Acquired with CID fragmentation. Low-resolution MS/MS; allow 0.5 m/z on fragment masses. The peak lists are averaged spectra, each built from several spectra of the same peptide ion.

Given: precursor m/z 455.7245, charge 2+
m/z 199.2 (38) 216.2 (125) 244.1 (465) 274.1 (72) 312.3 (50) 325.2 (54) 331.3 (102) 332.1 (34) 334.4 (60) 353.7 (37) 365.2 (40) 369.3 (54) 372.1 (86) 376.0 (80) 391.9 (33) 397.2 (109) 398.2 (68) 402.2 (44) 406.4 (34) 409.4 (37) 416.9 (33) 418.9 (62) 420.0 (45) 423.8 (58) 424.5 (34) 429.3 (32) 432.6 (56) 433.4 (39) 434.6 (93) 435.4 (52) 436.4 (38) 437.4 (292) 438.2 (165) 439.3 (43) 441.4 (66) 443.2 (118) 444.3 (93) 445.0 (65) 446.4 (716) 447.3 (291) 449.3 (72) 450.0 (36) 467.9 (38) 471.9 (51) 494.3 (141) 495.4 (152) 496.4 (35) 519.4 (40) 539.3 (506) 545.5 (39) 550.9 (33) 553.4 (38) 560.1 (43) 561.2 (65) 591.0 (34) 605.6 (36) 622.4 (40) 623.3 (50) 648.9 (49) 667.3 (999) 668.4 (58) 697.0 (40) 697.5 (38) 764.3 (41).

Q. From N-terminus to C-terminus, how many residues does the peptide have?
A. It has 8 residues.

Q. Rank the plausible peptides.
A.
* GWQYSAAK (highly likely, 95%)

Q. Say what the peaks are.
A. a2 = 216.2, b2 = 244.1, b3 = 372.1, prec-H2O^2 = 446.4, y5 = 539.3, y6 = 667.3, y6 iso1 = 668.4, b7 = 764.3

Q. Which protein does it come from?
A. Casein kinase I homolog 3 (cki3, O74135), residues 306 to 313.

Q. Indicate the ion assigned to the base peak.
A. At m/z 667.3: y6, corresponding to the last 6 residues (QYSAAK), charge 1+.

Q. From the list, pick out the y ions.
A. y5 and y6.